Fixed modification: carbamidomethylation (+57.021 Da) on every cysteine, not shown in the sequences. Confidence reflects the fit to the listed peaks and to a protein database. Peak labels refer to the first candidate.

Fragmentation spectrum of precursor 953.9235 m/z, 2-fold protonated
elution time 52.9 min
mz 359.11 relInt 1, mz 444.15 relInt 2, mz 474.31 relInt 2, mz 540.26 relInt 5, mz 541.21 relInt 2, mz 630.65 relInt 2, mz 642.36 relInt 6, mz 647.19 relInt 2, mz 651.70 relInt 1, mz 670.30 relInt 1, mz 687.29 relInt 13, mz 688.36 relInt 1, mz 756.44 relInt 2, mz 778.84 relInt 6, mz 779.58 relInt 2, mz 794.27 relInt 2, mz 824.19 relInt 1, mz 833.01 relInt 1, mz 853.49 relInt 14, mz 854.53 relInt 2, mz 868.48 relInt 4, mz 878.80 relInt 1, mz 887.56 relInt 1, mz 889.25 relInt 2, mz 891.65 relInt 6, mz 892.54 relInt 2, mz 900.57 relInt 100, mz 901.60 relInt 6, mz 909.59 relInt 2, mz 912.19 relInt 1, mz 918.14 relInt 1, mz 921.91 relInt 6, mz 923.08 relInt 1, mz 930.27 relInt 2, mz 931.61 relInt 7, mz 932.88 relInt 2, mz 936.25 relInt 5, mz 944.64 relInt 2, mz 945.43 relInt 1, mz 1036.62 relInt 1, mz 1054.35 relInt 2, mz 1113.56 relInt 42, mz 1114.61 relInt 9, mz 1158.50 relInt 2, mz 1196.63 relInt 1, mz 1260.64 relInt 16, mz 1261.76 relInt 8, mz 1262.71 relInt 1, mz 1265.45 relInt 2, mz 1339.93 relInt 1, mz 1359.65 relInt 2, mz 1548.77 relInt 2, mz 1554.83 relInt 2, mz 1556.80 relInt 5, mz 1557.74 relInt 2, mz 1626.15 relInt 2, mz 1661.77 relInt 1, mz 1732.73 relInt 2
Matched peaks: 474.31: y4; 642.36: y6; 756.44: y7; 853.49: y8; 854.53: y8 isotope; 1054.35: b8; 1113.56: y10; 1114.61: y10 isotope
Call: NECQVM(diox)PYPNPADIAR (fairly high, 90%)
Molecular formula: C79H123N23O28S2
Theoretical neutral mass: 1905.8349 Da
Explained intensity: 24%
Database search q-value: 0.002
Protein's organism: Escherichia coli
Neutral mass: 1905.832 Da
Residues the ladder does not order: N1-M6, P7-Y8, P11-A12, D13-R16

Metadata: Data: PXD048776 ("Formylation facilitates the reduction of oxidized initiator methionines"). The sample is from Escherichia coli. Sample details: method: C18 nanoLC, Orbitrap Fusion Lumos, positive mode, DDA CID. The digest was prepared with trypsin. Fragmentation = CID. MS2 resolution: low (0.5 m/z tolerance).